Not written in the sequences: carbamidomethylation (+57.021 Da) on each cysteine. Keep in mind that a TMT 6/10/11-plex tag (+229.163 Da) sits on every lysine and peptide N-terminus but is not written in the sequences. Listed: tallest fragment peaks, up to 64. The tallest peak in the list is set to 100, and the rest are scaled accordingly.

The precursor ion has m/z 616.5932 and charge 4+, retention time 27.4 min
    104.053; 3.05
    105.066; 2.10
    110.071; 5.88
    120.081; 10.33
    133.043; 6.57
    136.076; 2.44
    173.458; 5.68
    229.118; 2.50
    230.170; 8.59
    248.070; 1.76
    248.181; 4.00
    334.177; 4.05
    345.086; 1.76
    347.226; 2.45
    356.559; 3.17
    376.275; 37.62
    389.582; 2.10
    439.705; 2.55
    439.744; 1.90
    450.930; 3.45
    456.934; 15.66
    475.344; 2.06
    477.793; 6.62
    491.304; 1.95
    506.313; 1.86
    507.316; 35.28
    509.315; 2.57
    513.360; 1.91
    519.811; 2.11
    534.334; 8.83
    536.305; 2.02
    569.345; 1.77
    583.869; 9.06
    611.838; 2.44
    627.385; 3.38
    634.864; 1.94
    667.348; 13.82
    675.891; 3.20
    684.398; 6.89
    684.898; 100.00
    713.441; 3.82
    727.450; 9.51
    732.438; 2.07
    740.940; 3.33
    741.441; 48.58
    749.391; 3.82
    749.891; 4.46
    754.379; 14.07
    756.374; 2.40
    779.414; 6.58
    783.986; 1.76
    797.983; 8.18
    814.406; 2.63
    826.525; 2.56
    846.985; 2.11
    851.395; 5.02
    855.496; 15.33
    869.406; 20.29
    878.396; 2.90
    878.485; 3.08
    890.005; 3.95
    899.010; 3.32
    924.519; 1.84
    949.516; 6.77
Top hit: HTKEIVSDLIDSCMK (confident, 99%)
Mods: only the fixed ones | Molecular formula: C98[13C]12H186N23[15N]3O32S2 | Monoisotopic mass: 2462.3482 Da | Share of listed intensity explained: 77% | Bond coverage: 11 of 14 | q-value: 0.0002 | Protein match: A-kinase anchor protein 4 (AKAP4, Q5JQC9) | Residues: 374-388 | Species: Homo sapiens | Precursor neutral mass: 2462.344 Da
Fragment matches: {"104.05": "imm(M)", "110.07": "imm(H)", "133.04": "imm(C(cam))", "229.12": "DL internal", "230.17": "cleaved tag", "248.07": "SC internal", "334.18": "y3++", "356.56": "b5+++", "376.28": "y1", "389.58": "b6+++", "456.93": "b8+++", "477.79": "b4++", "507.32": "y2", "534.33": "b5++", "583.87": "b6++", "627.39": "b7++", "667.35": "y3", "675.89": "b8-H2O++", "684.90": "b8++", "732.44": "b9-H2O++", "741.44": "b9++", "754.38": "y4", "797.98": "b10++", "846.99": "b11-NH3++", "851.40": "y5-H2O", "855.50": "b11++", "869.41": "y5", "890.01": "b12-H2O++", "899.01": "b12++"}

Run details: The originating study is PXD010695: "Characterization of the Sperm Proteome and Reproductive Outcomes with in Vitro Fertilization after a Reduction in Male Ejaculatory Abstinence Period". Organism(s): Homo sapiens. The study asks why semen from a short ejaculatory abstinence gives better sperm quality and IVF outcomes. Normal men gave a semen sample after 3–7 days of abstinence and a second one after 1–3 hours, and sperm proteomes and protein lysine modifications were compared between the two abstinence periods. Protease: trypsin. Fragmentation was carried out by HCD, with Orbitrap Fusion as the instrument.